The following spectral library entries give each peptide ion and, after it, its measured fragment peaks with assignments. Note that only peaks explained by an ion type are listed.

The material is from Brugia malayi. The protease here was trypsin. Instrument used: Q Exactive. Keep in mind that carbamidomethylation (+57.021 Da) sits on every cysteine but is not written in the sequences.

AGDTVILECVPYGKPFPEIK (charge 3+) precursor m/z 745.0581
1175.64,"73" y10+
945.01,"20" y16++
895.48,"100" y15++
838.93,"57" y14++
782.40,"28" y13++
739.38,"22" precursor-NH3+++
730.41,"35" y6+
718.37,"17" y12++ isotope
717.87,"12" y12++
690.36,"16" PYGKPF internal
588.32,"17" y10++
557.29,"15" b6+
486.29,"53" y4+
471.22,"13" PFPE internal
446.24,"22" PYGK internal
444.21,"30" b5+
426.20,"33" b5-H2O+
416.21,"21" a5+
403.16,"31" LEC internal
389.15,"10" ECV internal
345.14,"34" b4+
340.18,"14" PEI internal
327.13,"50" b4-H2O+
290.08,"20" EC internal
274.10,"17" GDT internal
272.07,"11" EC-H2O internal
261.12,"17" PY internal
260.20,"31" y2+
256.09,"34" GDT-H2O internal
245.13,"23" PF internal
244.09,"40" b3+
243.13,"21" LE internal
233.13,"24" PY-CO internal
227.17,"25" IL internal
227.10,"31" PE internal
217.08,"22" DT internal
215.14,"15" LE-CO internal
213.16,"16" VI internal
201.12,"18" TV internal
199.18,"27" IL-CO internal
199.11,"12" PE-CO internal
199.07,"34" DT-H2O internal
186.12,"13" GK internal
185.16,"13" VI-CO internal
183.11,"23" TV-H2O internal
173.13,"29" TV-CO internal
147.11,"20" y1+
136.08,"37" Y immonium
133.04,"33" C(cam) immonium
130.09,"13" y1-NH3+
129.10,"54" y1-H2O+
129.07,"52" b2+
120.08,"36" F immonium
101.07,"18" a2+
ID confidence: 0.99